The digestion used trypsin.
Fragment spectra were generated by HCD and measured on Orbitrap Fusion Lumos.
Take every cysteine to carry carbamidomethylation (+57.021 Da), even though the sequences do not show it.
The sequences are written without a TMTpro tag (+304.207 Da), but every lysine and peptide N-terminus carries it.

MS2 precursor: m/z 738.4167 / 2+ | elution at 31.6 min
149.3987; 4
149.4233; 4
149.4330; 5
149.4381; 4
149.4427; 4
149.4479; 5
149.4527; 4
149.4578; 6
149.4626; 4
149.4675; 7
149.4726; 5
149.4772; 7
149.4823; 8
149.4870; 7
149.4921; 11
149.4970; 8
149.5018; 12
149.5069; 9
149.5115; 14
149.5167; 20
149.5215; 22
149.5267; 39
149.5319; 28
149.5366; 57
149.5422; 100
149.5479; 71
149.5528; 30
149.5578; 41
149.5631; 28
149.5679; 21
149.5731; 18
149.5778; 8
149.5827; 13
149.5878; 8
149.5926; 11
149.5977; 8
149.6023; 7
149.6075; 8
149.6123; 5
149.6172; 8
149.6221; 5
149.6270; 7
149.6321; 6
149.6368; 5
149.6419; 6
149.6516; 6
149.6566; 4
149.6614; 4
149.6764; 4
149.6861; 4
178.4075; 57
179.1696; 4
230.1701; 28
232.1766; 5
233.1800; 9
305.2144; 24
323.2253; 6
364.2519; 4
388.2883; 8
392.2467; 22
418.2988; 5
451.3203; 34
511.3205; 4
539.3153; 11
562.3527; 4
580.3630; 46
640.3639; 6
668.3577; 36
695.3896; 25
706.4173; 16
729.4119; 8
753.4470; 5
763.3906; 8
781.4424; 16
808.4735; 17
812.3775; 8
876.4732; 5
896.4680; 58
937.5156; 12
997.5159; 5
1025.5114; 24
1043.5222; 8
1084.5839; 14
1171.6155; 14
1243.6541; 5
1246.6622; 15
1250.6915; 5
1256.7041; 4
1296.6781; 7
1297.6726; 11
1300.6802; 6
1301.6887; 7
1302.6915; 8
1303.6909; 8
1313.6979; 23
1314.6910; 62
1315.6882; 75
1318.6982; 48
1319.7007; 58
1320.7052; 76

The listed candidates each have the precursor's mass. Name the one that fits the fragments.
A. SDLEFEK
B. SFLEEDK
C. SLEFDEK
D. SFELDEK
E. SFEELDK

The answer is D. Per candidate, the matched b and y ions number 6 for A, 8 for B, 8 for C, 12 for D and 8 for E.

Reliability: secure
Annotated peaks: cleaved tag (305.2144), a1 (364.2519), b1 (392.2467), y1 (451.3203), a2 (511.3205), b2 (539.3153), y2-H2O (562.3527), y2 (580.3630), a3 (640.3639), b3 (668.3577), y3 (695.3896), p-H2O++ (729.4119), a4 (753.4470), b4 (781.4424), y4 (808.4735), b5 (896.4680), y5 (937.5156), a6 (997.5159), b6 (1025.5114), y6 (1084.5839)